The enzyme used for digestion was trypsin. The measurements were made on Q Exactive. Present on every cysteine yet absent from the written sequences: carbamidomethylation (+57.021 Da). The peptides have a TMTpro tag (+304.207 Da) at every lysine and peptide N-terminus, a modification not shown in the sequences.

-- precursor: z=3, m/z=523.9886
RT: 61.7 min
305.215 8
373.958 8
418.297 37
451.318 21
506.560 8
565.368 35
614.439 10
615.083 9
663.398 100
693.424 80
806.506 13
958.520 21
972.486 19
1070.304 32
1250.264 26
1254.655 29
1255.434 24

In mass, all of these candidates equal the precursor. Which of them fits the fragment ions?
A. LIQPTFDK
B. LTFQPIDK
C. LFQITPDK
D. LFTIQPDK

Answer: C, LFQITPDK. Series b and y, matched ions: 2 for A, 2 for B, 6 for C and 4 for D.

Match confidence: confident, 99%
Ions assigned: 305.22 [intact tag] | 418.30 [b1] | 451.32 [y1] | 565.37 [b2] | 663.40 [y3] | 693.42 [b3] | 806.51 [b4]